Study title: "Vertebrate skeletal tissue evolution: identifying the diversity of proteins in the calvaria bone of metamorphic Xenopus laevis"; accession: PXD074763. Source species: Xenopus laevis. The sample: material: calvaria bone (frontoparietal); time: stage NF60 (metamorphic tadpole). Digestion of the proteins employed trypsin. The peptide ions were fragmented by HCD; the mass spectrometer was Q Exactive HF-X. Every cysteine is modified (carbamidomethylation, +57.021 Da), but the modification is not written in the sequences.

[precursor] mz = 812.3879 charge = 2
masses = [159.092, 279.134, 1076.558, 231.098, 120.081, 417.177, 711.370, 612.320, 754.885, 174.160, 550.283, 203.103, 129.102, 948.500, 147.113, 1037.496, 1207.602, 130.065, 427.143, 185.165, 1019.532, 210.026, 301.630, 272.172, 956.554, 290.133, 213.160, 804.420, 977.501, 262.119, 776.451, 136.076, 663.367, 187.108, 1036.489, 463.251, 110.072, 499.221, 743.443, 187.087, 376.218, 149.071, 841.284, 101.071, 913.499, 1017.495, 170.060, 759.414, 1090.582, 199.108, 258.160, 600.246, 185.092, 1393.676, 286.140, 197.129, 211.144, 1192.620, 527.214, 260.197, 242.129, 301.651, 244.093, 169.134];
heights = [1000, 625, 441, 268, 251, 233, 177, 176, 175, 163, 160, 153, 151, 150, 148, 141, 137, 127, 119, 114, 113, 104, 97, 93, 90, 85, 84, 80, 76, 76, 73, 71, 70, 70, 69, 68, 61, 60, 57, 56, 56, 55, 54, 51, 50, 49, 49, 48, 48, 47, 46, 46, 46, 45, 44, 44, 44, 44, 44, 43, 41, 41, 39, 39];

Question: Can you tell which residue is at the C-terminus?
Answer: Lysine, symbol K.

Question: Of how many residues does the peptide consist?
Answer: Its length is 15 residues.

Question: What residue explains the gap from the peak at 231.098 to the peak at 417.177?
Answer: They sit 186.079 apart, and that matches tryptophan (W) (residue mass 186.079).

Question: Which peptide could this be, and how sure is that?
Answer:
* TEWMGAGDLLSSTQK (prob. 99%)

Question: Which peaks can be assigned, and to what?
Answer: 147.113 y1; 376.218 y3; 463.251 y4; 550.283 y5; 663.367 y6; 776.451 y7; 948.500 y9; 1019.532 y10; 1076.558 y11; 1207.602 y12; 1393.676 y13; 231.098 b2; 417.177 b3; 129.102 y1-H2O; 203.103 a2; 244.093 internal-AGD; 286.140 internal-GDL; 101.071 Imm-Q; 159.092 Imm-W

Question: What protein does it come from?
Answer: Amyloid beta precursor like protein 1 L homeolog precursor (aplp1.L, Q52KN8), residues 472 to 486.